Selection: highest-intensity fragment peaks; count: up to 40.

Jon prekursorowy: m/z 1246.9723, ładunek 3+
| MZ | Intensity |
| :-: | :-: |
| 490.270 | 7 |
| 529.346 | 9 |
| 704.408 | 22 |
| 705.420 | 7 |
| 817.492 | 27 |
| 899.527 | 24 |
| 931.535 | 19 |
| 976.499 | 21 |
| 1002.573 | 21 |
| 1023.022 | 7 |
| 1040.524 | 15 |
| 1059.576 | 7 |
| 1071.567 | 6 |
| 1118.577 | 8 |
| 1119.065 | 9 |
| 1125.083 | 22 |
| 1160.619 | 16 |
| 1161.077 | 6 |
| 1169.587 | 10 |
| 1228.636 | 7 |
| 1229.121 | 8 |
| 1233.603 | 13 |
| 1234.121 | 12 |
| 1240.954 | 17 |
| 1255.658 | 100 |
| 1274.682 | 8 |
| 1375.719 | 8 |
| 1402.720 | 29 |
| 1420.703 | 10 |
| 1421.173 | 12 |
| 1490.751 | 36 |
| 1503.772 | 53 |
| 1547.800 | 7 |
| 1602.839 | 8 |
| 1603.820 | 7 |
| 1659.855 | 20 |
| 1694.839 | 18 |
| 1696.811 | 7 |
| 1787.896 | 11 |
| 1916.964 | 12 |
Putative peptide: RVYATILNAGTNTDGFKEQGVTFPSGDIQEQLIR
Match confidence: 0.99
Molecular formula: C164H260N46O54 | Calculated mass: 3737.9013 Da | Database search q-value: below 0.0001 | Order not fixed by the main ion series: R1-A4, T5-I6, T11-N12, P24-S25, G26-D27, I28-E30, Q31-R34
Assignments: {"490.270": "b4", "529.346": "y4", "704.408": "b6", "817.492": "b7", "899.527": "y7", "931.535": "b8", "976.499": "b18^2+", "1002.573": "b9", "1023.022": "y18^2+", "1040.524": "b19^2+", "1059.576": "b10", "1071.567": "y9", "1118.577": "b21^2+", "1125.083": "y20^2+", "1233.603": "b23-H2O^2+", "1234.121": "b23-NH3^2+", "1240.954": "prec-H2O^3+", "1255.658": "y11", "1274.682": "b12", "1375.719": "b13", "1402.720": "y12", "1420.703": "b27^2+", "1490.751": "b14", "1503.772": "y13", "1547.800": "b15", "1602.839": "y14", "1659.855": "y15", "1694.839": "b16", "1787.896": "y16", "1916.964": "y17"}

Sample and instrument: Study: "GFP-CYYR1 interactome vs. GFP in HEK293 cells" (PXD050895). Sampled organism(s): Homo sapiens. Conditions of this sample: strain: HEK293; material: cell lysate; extract: GFP-Trap affinity pull-down. Proteins were proteolysed with trypsin. Instrument: Q Exactive HF-X (fragmentation by HCD).